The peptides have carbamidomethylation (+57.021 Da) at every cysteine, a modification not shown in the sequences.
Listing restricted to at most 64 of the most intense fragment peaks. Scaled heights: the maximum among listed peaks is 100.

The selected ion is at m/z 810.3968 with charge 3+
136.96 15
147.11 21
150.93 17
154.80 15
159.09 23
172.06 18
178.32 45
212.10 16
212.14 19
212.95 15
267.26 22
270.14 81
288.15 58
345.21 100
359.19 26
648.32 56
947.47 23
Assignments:
- y1 +K, 147.11
- y3 +PT, 345.21
- y6 +STD, 648.32
- y8 +WL, 947.47
- b3 +SSI, 288.15
- b4 +A, 359.19
- b3-18, 270.14
- int PN, 212.10
- Imm-W, 159.09
Sequence: SSIAPPNANQSLACAWLSTDPTK
Confidence in the match: 90%
Mods: only the fixed ones | Calculated mass: 2428.1693 Da | Intensity explained: 71% | Bonds covered: 6 of 22 | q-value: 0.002 | Stretches of unproven order: S1-I3, P5-A15, W16-L17, S18-D20, P21-T22

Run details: Derived from Xenopus laevis. Replicating chromatin from Xenopus laevis egg extract was isolated in mid S-phase to test the role of DONSON in DNA replication. Extract was immunodepleted with control IgG or DONSON antibodies, and the chromatin proteome was analysed by mass spectrometry after gel fractionation. The sample: material: egg extract replicating chromatin; fraction: band 09. Digest: trypsin. The peptides were measured on Orbitrap Fusion Lumos.